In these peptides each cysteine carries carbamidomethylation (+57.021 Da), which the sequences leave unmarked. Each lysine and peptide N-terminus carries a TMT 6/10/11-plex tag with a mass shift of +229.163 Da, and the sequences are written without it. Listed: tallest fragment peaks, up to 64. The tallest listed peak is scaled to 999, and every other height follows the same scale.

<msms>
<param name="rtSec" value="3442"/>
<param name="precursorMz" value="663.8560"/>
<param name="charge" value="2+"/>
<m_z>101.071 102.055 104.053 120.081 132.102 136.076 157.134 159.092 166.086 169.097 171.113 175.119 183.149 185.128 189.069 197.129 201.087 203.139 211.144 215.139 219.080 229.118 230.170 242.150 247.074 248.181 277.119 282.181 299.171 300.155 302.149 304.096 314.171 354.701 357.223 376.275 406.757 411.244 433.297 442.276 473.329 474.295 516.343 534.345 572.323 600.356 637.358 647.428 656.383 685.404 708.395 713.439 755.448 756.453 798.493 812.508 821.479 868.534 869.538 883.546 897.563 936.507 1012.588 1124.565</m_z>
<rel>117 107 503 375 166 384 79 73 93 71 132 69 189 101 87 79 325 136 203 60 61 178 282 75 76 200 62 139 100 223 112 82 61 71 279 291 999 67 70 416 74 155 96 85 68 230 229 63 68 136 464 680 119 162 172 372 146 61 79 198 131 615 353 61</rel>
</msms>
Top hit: MIYALDMGAL (firm)
Modified residues: only the fixed ones | Formula: C57[13C]4H100N11[15N]O16S2 | Theoretical neutral mass: 1325.6926 Da | Bond coverage: 7 of 9 | Organism: Oceanidesulfovibrio marinus | Measured neutral mass: 1325.697 Da | Termini: one end was not made by the enzyme | Stretches of unproven order: M1-I2, M7-G8
Ions assigned: 936.51: b6, 104.05: imm(M), 708.40: b4, 136.08: imm(Y), 230.17: whole tag, 637.36: b3, 300.16: internal ALD, 132.10: y1, 474.30: b2, 821.48: b5, 203.14: y2, 185.13: y2-H2O, 304.10: internal DMG, 242.15: y3-H2O, 1124.57: b8

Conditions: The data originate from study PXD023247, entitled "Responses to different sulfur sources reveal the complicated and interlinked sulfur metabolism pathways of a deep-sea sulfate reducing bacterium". Sample from Oceanidesulfovibrio marinus. Experimental condition: run type: fraction series; strain: CS1; material: cells. Digestion of the proteins employed trypsin. Instrument = Q Exactive Plus; fragmentation = HCD.